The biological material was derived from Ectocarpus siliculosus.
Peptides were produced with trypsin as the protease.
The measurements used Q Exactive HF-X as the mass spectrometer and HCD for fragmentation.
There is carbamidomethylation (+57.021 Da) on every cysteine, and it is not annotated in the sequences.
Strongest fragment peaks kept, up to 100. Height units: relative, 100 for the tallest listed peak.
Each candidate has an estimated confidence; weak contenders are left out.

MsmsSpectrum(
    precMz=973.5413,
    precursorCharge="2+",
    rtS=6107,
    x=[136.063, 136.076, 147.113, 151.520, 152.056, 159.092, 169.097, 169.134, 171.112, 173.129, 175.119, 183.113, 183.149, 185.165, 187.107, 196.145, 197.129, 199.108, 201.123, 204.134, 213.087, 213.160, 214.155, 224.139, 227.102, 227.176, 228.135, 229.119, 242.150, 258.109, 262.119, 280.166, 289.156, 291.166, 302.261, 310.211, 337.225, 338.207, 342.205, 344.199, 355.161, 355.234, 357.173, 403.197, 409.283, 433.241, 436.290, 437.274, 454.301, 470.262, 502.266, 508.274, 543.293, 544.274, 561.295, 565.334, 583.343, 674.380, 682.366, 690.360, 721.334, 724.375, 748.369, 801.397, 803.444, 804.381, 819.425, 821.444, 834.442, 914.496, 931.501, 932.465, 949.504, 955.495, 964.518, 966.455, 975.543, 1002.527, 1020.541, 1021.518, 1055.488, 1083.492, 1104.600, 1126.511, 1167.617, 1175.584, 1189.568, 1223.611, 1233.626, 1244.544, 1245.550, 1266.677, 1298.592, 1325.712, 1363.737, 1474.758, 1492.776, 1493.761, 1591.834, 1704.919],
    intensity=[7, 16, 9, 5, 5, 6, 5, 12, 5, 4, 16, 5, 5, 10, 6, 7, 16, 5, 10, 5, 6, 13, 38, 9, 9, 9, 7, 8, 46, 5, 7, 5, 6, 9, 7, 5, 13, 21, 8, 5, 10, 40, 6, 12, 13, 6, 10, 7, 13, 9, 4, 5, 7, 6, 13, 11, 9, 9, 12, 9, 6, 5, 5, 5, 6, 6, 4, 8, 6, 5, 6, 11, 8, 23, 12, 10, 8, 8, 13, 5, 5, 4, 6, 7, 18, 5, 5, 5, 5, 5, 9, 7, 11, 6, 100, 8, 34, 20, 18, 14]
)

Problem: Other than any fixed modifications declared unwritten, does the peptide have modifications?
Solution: No modification to report.

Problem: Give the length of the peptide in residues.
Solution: A total of 18 residues.

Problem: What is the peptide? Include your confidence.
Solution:
* QILVEPVFAQFIQAASGK (0.99)

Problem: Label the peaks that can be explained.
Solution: 1363.74 [y13] | 242.15 [b2] | 355.23 [b3] | 214.16 [a2] | 1492.78 [y14] | 338.21 [b3-NH3] | 1591.83 [y15] | 1167.62 [y11] | 197.13 [PV internal] | 1704.92 [y16] | 337.23 [b3-H2O] | 213.16 [LV internal] | 561.30 [y6] | 454.30 [b4] | 1020.54 [y10] | 964.52 [p-H2O^2+] | 169.13 [PV-CO internal] | 682.37 [y13^2+] | 565.33 [b5-H2O] | 932.47 [y9-NH3] | 185.17 [LV-CO internal] | 201.12 [VE-CO internal] | 436.29 [b4-H2O] | 227.18 [IL internal] | 224.14 [b2-H2O] | 227.10 [EP internal] | 583.34 [b5] | 674.38 [y7] | 147.11 [y1] | 690.36 [PVFAQF internal] | 291.17 [y3] | 229.12 [VE internal] | 1002.53 [y10-H2O] | 949.50 [y9] | 821.44 [y8] | 1474.76 [y14-H2O] | 1266.68 [y12] | 543.29 [y6-H2O] | 437.27 [b4-NH3] | 433.24 [y5] | 187.11 [y2-NH3] | 803.44 [y8-H2O] | 544.27 [y6-NH3] | 931.50 [y9-H2O] | 199.11 [EP-CO internal] | 344.20 [y4-H2O] | 204.13 [y2] | 502.27 [y10-NH3^2+]

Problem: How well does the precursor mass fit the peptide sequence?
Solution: The theoretical m/z is 973.5409, which gives an error of +0.4 ppm.